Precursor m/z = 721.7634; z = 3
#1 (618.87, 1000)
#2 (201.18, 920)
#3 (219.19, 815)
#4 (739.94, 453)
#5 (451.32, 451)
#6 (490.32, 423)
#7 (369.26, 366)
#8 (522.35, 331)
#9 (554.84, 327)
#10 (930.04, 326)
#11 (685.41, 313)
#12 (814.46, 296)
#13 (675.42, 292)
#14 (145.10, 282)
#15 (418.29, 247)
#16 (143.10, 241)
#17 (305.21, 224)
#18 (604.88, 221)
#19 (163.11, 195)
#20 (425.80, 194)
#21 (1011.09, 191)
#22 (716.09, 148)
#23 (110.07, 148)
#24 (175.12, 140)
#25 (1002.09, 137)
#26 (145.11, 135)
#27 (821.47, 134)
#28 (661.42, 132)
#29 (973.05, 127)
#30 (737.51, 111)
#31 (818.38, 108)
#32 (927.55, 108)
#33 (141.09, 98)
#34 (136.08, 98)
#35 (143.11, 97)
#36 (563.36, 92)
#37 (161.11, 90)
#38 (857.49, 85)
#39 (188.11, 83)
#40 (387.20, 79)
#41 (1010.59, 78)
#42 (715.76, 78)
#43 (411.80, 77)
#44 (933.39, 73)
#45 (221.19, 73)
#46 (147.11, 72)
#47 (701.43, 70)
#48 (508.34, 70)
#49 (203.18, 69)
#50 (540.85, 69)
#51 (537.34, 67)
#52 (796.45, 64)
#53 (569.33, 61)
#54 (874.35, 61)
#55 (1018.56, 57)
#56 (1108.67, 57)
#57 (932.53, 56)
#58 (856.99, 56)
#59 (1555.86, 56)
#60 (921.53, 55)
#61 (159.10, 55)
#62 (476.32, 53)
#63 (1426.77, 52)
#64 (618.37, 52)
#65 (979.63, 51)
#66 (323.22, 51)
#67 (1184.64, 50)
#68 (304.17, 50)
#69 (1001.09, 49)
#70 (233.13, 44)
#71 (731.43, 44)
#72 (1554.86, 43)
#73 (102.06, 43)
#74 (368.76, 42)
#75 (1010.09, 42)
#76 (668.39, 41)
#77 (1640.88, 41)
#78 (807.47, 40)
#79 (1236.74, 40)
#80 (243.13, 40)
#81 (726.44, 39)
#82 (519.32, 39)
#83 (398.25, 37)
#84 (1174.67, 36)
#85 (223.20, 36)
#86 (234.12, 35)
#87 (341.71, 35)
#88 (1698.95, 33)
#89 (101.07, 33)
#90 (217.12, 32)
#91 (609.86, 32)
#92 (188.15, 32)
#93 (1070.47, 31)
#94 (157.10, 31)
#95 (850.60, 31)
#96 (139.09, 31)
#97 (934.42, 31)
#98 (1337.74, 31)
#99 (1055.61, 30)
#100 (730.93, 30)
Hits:
  (+304.21)-K(+304.21)LEEQIEYAK(+304.21) [99%]
PTMs: an iTRAQ 8-plex tag on the N-terminus, an iTRAQ 8-plex tag on K1 and an iTRAQ 8-plex tag on K10
Monoisotopic mass: 2162.2715 Da
Mass error: -1.4 ppm
Explained intensity: 47%
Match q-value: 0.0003
Source protein: Hrp65 protein (C7M84_020310, A0A423SCI3)
Taxon: Penaeus vannamei
Residues whose order the peaks leave open: none
Fragment annotation: 101.07 -> immonium Q, 102.06 -> immonium E, 136.08 -> immonium Y, 243.13 -> internal LE, 305.21 -> cleaved tag, 369.26 -> b1^2, 425.80 -> b2^2, 451.32 -> y1, 490.32 -> b3^2, 522.35 -> y2, 554.84 -> b4^2, 609.86 -> b5-H2O^2, 618.87 -> b5^2, 668.39 -> y3-NH3, 675.42 -> b6^2, 685.41 -> y3, 715.76 -> parent-H2O^3, 716.09 -> parent-NH3^3, 730.93 -> b7-H2O^2, 731.43 -> b7-NH3^2, 737.51 -> b1, 739.94 -> b7^2, 796.45 -> y4-H2O, 814.46 -> y4, 821.47 -> b8^2, 850.60 -> b2, 856.99 -> b9^2, 857.49 -> b9^2 isotope, 927.55 -> y5, 979.63 -> b3, 1055.61 -> y6, 1108.67 -> b4, 1184.64 -> y7, 1236.74 -> b5, 1426.77 -> y9

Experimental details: Taxonomy: Penaeus vannamei. The peptides come from proteins digested with trypsin. Instrument for these spectra: Q Exactive HF.